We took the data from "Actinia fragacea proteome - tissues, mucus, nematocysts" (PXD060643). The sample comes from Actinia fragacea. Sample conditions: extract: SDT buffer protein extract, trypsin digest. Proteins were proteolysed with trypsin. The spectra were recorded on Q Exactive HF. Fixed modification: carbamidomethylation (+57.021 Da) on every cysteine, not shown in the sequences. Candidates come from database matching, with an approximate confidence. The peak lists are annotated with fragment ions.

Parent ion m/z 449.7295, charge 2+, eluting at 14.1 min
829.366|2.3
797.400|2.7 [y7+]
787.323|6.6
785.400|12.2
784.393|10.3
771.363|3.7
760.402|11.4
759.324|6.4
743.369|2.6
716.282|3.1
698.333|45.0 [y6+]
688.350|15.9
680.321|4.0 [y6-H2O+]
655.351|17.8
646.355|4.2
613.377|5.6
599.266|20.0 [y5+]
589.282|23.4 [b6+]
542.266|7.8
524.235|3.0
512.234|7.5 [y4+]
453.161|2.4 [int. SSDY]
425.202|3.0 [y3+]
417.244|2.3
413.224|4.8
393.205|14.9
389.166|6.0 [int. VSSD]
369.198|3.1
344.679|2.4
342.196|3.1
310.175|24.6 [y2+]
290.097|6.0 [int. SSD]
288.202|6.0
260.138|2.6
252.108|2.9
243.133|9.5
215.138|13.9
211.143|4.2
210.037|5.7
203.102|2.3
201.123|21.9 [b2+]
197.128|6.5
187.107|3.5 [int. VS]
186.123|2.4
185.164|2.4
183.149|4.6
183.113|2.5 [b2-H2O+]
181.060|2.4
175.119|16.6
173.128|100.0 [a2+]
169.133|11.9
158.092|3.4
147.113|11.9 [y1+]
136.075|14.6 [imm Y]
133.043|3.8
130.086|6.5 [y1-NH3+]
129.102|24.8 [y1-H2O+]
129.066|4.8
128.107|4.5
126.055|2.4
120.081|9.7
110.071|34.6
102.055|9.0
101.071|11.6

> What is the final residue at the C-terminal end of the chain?
Lysine (K)

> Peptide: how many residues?
A total of 8 residues.

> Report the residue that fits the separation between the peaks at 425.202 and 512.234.
A difference of 87.032 is observed; it matches serine (S), residue mass 87.032.

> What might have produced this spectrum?
1. TVVSSDYK (0.99)
Probable co-eluting peptide: IEIETHR/2 at m/z 449.24, with 175.119 (y1+) | 243.133 (b2+) | 413.224 (y3+) | 542.266 (y4+) | 655.351 (y5+) | 784.393 (y6+)